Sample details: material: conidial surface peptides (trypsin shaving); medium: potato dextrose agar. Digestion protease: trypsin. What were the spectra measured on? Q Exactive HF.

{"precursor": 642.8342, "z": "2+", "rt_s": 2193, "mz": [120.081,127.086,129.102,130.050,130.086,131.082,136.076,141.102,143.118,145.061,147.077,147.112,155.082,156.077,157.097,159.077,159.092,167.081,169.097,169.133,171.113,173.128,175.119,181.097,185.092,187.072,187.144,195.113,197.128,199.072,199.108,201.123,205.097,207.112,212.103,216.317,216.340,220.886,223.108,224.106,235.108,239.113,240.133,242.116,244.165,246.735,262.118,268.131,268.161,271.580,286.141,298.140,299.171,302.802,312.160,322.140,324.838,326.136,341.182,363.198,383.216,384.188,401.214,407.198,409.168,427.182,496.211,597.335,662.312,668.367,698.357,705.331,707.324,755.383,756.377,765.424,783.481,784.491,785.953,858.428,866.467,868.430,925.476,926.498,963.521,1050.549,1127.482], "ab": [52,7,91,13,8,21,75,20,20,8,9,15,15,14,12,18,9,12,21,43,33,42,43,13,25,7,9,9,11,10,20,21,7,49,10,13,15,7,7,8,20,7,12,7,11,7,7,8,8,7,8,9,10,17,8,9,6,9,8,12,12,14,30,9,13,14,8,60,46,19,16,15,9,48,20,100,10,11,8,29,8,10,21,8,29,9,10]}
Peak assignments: 175.119: y1 +R, 401.214: y3 +PE, 597.335: y5 +PV, 668.367: y6 +A, 765.424: y7 +P, 383.216: y7 2+, 866.467: y8 +T, 963.521: y9 +P, 1050.549: y10 +S, 235.108: b2 +AY, 322.140: b3 +S, 384.188: y3-NH3, 207.112: a2, 268.131: SPT-H2O internal, 286.141: SPT internal, 136.076: immonium Y
Peptide call: AYSPTPAPVPER (0.99)
Modified residues: none | Molecular formula: C58H89N15O18 | Monoisotopic mass: 1283.6510 Da | Cleavages seen: 8 of 11 | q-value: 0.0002